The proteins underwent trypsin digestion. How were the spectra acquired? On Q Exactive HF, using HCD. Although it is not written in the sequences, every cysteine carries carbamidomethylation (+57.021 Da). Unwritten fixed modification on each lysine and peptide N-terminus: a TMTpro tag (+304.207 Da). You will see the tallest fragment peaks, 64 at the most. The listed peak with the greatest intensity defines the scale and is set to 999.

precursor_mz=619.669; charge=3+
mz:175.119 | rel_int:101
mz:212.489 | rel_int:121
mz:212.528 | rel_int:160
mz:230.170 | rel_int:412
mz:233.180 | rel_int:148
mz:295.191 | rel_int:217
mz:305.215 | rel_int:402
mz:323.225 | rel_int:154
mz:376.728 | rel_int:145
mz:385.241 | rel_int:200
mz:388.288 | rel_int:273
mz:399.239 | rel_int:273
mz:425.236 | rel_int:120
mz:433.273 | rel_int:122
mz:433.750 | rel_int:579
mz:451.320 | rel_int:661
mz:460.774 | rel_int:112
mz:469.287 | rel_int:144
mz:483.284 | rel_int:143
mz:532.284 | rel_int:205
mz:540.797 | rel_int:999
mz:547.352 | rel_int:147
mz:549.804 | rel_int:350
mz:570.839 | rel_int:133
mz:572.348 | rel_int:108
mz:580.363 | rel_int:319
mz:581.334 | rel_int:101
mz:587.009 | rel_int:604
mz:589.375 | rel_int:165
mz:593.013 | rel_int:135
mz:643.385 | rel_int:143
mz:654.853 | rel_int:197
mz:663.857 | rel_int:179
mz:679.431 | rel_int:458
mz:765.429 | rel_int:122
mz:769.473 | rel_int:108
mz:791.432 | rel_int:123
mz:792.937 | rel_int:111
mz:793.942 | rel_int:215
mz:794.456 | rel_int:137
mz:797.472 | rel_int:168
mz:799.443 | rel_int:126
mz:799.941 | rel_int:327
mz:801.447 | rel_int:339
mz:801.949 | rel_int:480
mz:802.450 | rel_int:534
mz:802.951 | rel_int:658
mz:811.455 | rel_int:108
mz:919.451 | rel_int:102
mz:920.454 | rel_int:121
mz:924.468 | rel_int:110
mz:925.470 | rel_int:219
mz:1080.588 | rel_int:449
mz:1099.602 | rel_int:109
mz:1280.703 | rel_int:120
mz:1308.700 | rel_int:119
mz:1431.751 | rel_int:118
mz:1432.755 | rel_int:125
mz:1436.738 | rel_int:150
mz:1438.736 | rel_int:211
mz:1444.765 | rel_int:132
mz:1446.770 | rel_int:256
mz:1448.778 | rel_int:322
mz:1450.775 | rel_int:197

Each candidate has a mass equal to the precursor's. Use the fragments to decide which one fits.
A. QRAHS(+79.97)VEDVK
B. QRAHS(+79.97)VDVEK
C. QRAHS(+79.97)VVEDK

Answer: B
Looking at matched b and y ions, we get 7 for A, 9 for B and 7 for C.

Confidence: secure
Peak assignments:
295.191,b2++
305.215,cleaved tag
399.239,b4++
433.273,b1
433.750,b5-H3PO4++
451.320,y1
483.284,b6-H3PO4++
540.797,b7-H3PO4++
572.348,b2-NH3
580.363,y2
587.009,precursor-H3PO4+++
589.375,b2
643.385,b3-NH3
654.853,b9-H3PO4++
679.431,y3
769.473,a4
794.456,y4
797.472,b4
1080.588,b7-H3PO4
1099.602,y7-H3PO4
1308.700,b9-H3PO4